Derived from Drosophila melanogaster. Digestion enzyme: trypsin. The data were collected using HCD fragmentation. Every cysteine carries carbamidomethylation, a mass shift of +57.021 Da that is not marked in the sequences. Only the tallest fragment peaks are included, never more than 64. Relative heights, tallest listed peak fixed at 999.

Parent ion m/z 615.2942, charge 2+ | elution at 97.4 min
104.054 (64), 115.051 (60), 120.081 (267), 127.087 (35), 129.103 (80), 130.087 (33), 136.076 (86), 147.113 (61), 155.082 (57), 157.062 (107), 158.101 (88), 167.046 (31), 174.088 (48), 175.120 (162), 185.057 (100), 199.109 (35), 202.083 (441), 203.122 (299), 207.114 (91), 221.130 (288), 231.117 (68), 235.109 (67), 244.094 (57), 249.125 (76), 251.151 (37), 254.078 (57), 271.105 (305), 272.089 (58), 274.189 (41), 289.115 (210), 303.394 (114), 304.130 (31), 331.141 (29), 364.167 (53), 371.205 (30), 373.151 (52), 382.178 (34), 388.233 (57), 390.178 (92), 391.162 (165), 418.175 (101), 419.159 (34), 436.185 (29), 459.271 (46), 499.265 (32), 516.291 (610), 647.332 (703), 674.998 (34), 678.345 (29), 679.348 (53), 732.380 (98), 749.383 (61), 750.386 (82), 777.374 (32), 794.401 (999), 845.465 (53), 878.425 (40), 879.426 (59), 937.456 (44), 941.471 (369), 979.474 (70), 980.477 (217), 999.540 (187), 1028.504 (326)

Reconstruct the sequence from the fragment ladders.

A neutral mass of 1228.574 Da follows from the precursor at m/z 615.2942 with charge 2+.

The y series is read from the C-terminus and starts from water plus a proton (19.018):
y1 175.120: +156.102 = R
y2 274.189: +99.069 = V
y3 388.233: +114.044 = N
y4 459.271: +71.038 = A
y5 516.291: +57.020 = G
y6 647.332: +131.041 = M
y7 794.401: +147.069 = F
y8 941.471: +147.070 = F
y9 1028.504: +87.033 = S
Gap from the last y ion to MH+: 201.08 = maybe N + S; order not shown

b-ion series, N-terminus onward, starting at 1.007 (a proton):
b2 202.083: +201.076 = maybe N + S; order not shown
b3 289.115: +87.032 = S
b4 436.185: +147.070 = F

Result: [201.076 Da]SFFMGANVR, incomplete where a mass is shown.

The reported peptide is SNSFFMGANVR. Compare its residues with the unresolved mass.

SN weighs 201.075, for the gap of 201.076.
Its calculated mass is 1228.566 Da, and the precursor gives 1228.574.

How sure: very high, 99%
Peak assignments: y7 at 794.401, y6 at 647.332, y5 at 516.291, b2 at 202.083, y8 at 941.471, y9 at 1028.504, b3-H2O at 271.105, imm. F at 120.081, b3 at 289.115, y1 at 175.120, b4-H2O at 418.175, b2-NH3 at 185.057, int SF-CO at 207.114, int SF at 235.109, imm. M at 104.054, b3-NH3 at 272.089, y3 at 388.233, int SFF-H2O at 364.167, a2 at 174.088, y4 at 459.271, y2 at 274.189, int SFF at 382.178, b4-NH3 at 419.159, y7-NH3 at 777.374, y5-NH3 at 499.265, y3-NH3 at 371.205, b4 at 436.185